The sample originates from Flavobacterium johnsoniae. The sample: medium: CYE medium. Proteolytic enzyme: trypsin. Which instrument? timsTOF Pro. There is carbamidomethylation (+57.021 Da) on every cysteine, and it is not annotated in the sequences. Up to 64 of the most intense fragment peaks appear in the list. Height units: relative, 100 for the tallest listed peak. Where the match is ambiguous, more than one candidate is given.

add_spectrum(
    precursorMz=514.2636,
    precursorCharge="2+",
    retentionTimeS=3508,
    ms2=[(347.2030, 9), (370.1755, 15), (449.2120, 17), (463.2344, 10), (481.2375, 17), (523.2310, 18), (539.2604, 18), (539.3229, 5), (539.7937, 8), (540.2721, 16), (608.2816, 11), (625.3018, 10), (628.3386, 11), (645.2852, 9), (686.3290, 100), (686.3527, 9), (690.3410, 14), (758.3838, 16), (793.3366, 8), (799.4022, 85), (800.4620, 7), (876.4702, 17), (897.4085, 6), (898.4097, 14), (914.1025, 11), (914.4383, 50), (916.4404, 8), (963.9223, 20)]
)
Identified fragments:
ion	m/z
y4	539.2604
y5 +F	686.3290
y6 +I	799.4022
y7 +D	914.4383
b6	690.3410
y7-NH3	897.4085
y7-NH3^2	449.2120
Hits:
- LDIFNSYR: confident
Mods: none; Precursor mass error: -0.8 ppm; Intensity explained: 54%; Precursor neutral mass: 1026.513 Da; Stretches of unproven order: N5-S6, Y7-R8